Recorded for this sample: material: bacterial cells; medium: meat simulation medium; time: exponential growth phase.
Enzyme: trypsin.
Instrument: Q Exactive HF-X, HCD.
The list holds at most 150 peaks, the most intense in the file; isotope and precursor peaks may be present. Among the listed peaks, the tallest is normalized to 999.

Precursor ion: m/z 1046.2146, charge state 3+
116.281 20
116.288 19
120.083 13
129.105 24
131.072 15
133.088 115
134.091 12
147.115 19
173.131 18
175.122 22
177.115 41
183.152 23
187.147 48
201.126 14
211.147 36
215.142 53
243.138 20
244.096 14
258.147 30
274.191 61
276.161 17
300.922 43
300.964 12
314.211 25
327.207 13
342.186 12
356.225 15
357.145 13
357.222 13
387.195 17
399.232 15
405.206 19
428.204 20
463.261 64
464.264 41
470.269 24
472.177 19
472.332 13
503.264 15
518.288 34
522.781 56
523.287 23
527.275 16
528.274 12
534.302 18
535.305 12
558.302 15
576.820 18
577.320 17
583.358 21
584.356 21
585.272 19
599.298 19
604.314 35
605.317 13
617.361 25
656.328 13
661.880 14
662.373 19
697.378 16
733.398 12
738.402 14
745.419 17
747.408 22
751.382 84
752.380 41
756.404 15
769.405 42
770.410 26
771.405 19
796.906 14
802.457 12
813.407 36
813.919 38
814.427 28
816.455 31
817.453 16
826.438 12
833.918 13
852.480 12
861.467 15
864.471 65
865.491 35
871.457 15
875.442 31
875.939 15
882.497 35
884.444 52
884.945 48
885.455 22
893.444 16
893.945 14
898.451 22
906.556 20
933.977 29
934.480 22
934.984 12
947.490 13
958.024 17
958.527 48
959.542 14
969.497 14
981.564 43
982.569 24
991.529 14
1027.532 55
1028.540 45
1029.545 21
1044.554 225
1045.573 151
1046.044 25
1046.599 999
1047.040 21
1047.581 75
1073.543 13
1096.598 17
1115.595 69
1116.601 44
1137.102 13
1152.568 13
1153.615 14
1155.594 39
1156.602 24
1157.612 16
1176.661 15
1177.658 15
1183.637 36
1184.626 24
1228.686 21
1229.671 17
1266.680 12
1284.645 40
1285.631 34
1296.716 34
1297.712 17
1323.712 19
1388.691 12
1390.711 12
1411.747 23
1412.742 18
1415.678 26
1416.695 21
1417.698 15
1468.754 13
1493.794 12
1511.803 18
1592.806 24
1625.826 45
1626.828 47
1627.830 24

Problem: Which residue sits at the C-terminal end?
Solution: Arginine [R].

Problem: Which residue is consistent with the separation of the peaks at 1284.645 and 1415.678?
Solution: Delta = 131.033; match: methionine (M) (residue mass 131.040).

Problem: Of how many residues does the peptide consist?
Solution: 28 residues in total.

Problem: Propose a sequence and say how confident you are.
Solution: KGDHFALLVN[Deamidated]GLGSTPLMEQYIFTNDVR
Probability correct: 95%
Close rivals: none

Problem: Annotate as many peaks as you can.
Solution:
120.083 → F immonium
175.122 → y1
258.147 → LGS internal
274.191 → y2
399.232 → STPL internal
503.264 → y4
599.298 → PLMEQ internal
604.314 → y5
605.317 → y5 13C
656.328 → b6
662.373 → b13^2
697.378 → b14-NH3^2
747.408 → b15-H2O^2
751.382 → y6
752.380 → y6 13C
756.404 → b15^2
769.405 → b7
770.410 → b7 13C
813.407 → y13^2
852.480 → b17-H2O^2
861.467 → b17^2
864.471 → y7
882.497 → b8
898.451 → y15-H2O^2
981.564 → b9
982.569 → b9 13C
991.529 → b19^2
1027.532 → y8
1028.540 → y8 13C
1029.545 → y8 13C2
1096.598 → b10
1153.615 → b11
1155.594 → y9
1156.602 → y9 13C
1157.612 → y9 13C2
1184.626 → b22-H2O^2
1266.680 → b12
1284.645 → y10
1323.712 → b13
1415.678 → y11
1493.794 → b15-H2O
1511.803 → b15
1625.826 → y13
1626.828 → y13 13C
1627.830 → y13 13C2

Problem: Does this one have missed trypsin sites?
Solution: 1 left uncut: after K1.

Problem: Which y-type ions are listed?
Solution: y1, y2, y4, y5, y6, y7, y8, y9, y10, y11 and y13.

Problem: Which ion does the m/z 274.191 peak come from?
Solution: m/z 274.191, ion y2, the last 2 residues (VR), charge 1+.